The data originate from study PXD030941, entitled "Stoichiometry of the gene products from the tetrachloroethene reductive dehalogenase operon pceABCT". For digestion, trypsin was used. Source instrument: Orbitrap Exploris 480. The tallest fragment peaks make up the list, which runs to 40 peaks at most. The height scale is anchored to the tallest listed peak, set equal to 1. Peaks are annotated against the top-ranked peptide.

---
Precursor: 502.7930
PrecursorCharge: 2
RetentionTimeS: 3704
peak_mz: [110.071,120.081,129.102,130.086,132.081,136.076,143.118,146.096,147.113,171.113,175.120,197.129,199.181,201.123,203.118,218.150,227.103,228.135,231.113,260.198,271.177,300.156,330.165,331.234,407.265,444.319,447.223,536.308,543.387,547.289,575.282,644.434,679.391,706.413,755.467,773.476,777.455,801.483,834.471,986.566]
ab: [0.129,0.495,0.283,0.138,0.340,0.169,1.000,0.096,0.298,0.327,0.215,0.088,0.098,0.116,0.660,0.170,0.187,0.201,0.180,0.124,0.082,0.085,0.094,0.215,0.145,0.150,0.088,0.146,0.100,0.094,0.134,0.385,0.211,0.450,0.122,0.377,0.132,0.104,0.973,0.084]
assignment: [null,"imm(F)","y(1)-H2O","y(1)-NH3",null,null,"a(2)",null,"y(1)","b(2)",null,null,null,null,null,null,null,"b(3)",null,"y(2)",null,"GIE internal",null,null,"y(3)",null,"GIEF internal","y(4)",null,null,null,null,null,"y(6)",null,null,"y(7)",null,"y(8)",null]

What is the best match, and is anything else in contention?
GLGAGIEFIK
Confidence: confident, 99%

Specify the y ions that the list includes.
y1, y2, y3, y4, y6, y7 and y8.

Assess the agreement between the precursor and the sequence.
Since the calculated m/z is 502.7924, the error works out to +1.2 ppm.